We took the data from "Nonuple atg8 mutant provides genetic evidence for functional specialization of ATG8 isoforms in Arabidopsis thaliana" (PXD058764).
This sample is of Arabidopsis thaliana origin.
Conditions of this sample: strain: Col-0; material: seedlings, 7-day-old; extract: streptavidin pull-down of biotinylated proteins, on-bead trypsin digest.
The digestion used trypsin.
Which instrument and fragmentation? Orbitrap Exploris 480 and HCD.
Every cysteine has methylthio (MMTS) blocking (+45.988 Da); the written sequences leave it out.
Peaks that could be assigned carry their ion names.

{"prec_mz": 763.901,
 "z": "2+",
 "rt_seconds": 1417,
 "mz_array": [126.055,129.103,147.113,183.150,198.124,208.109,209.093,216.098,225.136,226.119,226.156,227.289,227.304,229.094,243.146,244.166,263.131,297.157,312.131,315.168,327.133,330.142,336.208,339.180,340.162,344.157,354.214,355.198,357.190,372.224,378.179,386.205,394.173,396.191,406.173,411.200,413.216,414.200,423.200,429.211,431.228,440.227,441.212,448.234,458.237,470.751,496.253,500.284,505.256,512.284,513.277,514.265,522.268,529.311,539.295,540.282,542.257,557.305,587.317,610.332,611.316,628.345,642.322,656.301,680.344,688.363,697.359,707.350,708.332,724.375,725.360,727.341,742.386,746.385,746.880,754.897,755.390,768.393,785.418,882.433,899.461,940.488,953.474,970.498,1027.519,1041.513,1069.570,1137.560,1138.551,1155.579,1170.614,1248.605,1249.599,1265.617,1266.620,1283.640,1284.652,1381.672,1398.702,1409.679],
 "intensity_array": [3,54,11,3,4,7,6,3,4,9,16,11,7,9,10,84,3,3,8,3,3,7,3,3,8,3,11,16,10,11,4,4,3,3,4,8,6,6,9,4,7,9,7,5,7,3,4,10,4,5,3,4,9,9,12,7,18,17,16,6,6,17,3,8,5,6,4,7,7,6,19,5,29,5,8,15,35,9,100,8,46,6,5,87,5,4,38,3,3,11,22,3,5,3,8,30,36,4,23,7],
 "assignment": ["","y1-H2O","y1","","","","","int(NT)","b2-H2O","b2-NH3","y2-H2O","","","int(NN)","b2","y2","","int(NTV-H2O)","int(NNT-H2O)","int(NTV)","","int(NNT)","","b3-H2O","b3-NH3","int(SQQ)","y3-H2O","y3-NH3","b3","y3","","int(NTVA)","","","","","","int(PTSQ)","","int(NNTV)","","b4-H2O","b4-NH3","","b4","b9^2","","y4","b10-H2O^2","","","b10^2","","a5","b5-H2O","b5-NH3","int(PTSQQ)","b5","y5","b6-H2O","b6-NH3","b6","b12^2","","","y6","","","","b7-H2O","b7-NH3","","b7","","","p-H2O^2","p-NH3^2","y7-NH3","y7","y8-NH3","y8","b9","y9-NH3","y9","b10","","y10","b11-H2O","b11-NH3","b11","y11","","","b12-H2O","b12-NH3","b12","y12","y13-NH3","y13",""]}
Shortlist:
#1 KNNTVANPTSQQPK (confidence 0.99)
Modified residues: none; Explained intensity: 84%; Bonds covered: 13 of 13; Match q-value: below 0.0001; Order not shown by the fragments: none